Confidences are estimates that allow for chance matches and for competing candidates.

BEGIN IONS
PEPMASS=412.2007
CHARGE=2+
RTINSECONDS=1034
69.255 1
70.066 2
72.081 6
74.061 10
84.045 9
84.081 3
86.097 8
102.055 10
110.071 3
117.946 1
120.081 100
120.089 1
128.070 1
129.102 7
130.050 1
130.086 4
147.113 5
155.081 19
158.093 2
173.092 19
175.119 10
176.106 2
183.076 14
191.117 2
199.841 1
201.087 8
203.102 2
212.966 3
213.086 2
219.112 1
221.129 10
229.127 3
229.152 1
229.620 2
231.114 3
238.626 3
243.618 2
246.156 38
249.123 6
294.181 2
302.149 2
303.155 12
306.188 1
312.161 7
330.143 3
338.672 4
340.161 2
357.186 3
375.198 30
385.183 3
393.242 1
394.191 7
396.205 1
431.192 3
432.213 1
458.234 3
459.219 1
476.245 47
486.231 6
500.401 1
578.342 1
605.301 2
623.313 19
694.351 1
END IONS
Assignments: y1 +R (175.119), y2 +A (246.156), y3 +E (375.198), y4 +T (476.245), y4(2+) (238.626), y5 +F (623.313), y5(2+) (312.161), y6 +A (694.351), b2 +EA (201.087), y1-17 (158.093), y2-17 (229.127), y3-18 (357.186), y4-18 (458.234), y4-17 (459.219), y4-18(2+) (229.620), y5-18 (605.301), y5-18(2+) (303.155), y6-18(2+) (338.672), b2-18 (183.076), b3-18 (330.143), b4-18 (431.192), a1 (102.055), a2 (173.092), AF-28 internal (191.117), AF internal (219.112), FT-28 internal (221.129), FT-18 internal (231.114), FT internal (249.123), immonium T (74.061), immonium E-18 (84.045), immonium F (120.081)
Top hit: EAFTEAR [99%]
Modifications: none | Formula: C35H54N10O13 | Matched intensity: 79% | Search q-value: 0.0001 | Protein: Integrin alpha-1 (ITGA1, F1MMN6) | Organism: Bos taurus | Precursor neutral mass: 822.387 Da

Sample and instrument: The sample was prepared from Bos taurus. Sample conditions: strain: German Holstein; material: kidney cortex and medulla; medium: total mixed ration, 15% crude protein. The proteins underwent trypsin digestion. The mass spectrometer used for acquisition was Q Exactive HF.